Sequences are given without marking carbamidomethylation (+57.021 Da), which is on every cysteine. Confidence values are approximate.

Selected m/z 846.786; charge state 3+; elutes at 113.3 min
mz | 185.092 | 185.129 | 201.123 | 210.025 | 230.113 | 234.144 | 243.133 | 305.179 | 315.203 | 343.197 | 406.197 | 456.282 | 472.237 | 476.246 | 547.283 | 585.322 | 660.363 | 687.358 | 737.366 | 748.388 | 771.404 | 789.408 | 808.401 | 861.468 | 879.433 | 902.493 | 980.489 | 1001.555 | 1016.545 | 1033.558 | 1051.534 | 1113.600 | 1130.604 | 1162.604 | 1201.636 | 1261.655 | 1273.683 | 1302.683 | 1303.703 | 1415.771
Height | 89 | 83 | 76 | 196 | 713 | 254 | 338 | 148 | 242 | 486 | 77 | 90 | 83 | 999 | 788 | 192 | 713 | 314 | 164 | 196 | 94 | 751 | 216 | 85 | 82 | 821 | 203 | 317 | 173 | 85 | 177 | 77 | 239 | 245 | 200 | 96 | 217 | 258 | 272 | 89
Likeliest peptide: (+42.01)-AVYSAAILEYLTAEVLELAGNASK
Confidence: 90%
Modifications: acetylation on the N-terminus
Chemical formula: C115H184N26O38
Theoretical neutral mass: 2537.3265 Da
Share of listed intensity explained: 67%
Bonds covered: 12 of 23
Measured neutral mass: 2537.336 Da
Peak identities: 234.144: y2; 305.179: y3; 476.246: y5; 547.283: y6; 660.363: y7; 789.408: y8; 902.493: y9; 1001.555: y10; 1130.604: y11; 1201.636: y12; 1302.683: y13; 1415.771: y14; 230.113: y5-NH3++; 771.404: y8-H2O; 185.129: a2; 243.133: internal LE; 343.197: internal SAAI; 406.197: internal LEY

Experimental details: The sample was taken from Homo sapiens. Sample details: material: lung tissue; clinical group: adjacent non-malignant lung tissue; method: nanoLC-MS/MS, Q Exactive Plus, data-dependent, label-free. Fragmented by HCD.